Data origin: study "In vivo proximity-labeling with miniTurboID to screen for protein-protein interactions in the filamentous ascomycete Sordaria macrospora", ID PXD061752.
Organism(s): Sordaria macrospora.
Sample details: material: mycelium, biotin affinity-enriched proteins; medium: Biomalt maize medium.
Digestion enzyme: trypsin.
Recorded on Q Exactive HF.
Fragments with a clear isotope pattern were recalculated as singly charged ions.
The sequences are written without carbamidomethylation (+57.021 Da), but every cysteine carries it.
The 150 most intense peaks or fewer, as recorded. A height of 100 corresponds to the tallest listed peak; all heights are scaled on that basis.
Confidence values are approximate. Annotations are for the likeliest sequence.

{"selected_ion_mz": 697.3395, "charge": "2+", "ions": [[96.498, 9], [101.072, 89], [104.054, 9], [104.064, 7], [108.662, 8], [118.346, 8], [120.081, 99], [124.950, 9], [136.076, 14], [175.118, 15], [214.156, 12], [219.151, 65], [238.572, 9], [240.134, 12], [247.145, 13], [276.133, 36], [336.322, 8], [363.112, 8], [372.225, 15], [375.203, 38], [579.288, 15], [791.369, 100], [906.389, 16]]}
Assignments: 175.118 (y1), 579.288 (y4), 791.369 (y6), 906.389 (y7), 247.145 (b2), 375.203 (b3), 219.151 (a2), 276.133 (FQ internal), 101.072 (immonium Q), 120.081 (immonium F)
Putative peptide: VFQIDPDFQER - near certain, 99%
Formula: C63H92N16O20
Calculated mass: 1392.6674 Da
Explained intensity: 79%
Bonds covered: 6 of 10
Species: Sordaria macrospora
Precursor neutral mass: 1392.664 Da
Order taken from the database: V1-F2, P6-D7, F8-E10